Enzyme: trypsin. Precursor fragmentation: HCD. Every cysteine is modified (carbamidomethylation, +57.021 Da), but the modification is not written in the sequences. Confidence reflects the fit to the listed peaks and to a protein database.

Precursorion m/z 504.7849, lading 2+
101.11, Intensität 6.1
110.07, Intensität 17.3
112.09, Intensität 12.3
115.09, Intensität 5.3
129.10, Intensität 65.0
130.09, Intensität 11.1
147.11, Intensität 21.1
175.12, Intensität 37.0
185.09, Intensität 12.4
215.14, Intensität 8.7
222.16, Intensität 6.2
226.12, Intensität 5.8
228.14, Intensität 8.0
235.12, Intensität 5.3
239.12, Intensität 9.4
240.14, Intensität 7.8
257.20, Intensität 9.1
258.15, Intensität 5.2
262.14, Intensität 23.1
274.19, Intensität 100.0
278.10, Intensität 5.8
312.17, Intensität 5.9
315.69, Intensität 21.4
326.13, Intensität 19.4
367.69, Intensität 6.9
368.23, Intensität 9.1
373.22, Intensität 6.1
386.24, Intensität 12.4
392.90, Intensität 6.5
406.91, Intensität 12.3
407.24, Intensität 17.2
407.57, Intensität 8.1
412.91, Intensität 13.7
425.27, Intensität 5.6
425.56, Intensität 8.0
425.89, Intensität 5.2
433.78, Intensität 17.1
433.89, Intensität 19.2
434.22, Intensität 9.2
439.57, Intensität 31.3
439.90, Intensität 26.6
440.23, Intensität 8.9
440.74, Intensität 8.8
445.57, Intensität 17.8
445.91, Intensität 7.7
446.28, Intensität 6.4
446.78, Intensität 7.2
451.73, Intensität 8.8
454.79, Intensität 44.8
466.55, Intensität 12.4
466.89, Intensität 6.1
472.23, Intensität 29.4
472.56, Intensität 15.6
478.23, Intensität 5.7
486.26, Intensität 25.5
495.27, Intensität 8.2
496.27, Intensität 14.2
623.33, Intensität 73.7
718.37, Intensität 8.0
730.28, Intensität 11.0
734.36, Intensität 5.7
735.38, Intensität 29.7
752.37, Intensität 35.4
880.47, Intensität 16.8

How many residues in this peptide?
The peptide has 8 residues.

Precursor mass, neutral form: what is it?
1007.555 Da, from (m/z − 1.00728) × 2.

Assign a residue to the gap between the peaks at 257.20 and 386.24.
Difference 129.04, in line with glutamate (E) (residue mass 129.04).

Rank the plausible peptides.
KKEPHDVR (very strong)

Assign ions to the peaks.
a1 = 101.11; immonium H = 110.07; immonium R-NH3 = 112.09; y1 = 175.12; b2 = 257.20; y2 = 274.19; y5^2+ = 312.17; y6-H2O^2+ = 367.69; b3-H2O = 368.23; b3 = 386.24; y7^2+ = 440.74; parent-NH3^2+ = 496.27; y5 = 623.33; y6-H2O = 734.36; b6 = 735.38; y6 = 752.37; y7 = 880.47

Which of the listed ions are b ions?
b2, b3 and b6.

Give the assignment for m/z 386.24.
m/z 386.24 is assigned as b3, that is, the first 3 residues (KKE), charge 1+.

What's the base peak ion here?
At m/z 274.19 the ion is y2, which denotes the last 2 residues (VR), charge 1+.